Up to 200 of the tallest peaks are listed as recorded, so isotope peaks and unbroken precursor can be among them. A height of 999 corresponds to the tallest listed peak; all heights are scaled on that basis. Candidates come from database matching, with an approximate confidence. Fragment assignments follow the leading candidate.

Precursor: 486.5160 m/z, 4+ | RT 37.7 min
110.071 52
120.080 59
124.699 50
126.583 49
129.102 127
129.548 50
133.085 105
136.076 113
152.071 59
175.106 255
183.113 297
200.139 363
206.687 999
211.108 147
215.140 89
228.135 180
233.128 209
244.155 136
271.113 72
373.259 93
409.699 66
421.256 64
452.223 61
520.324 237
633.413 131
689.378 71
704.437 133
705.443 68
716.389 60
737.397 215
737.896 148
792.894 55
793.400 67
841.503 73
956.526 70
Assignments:
mz,ion
373.259,y3+
520.324,y4+
633.413,y5+
704.437,y6+
841.503,y7+
421.256,y7++
956.526,y8+
737.397,y12++
228.135,b2+
793.400,y13-NH3++
211.108,b2-NH3+
200.139,a2+
452.223,int KDHA
110.071,imm H
120.080,imm F
136.076,imm Y
705.443,y6+ 13C
737.896,y12++ 13C
ID: LNLEPYEKDHALFVVR [very high]
Mods: none
Theoretical neutral mass: 1942.0312 Da
Mass error: +1.9 ppm
Matched intensity: 45%
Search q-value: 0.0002
Species: Pyrococcus furiosus
Observed mass: 1942.035 Da
Residues the ladder does not order: L1-N2, L3-E4, P5-K8, V14-R16

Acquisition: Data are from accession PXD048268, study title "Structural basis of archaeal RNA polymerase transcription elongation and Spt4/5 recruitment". The sample was taken from Pyrococcus furiosus. The sample: strain: HisOnly; material: His-tag affinity eluate from cell lysate; genotype: plasmid expressing 6xHis-tag only; treatment: pulldown bait: His-tag only (control); time: 12 hours growth; medium: half-strength SME with yeast extract, peptone, pyruvate; setting: 95 °C, anaerobic. The peptides result from digestion with trypsin. MS instrument: Q Exactive HF.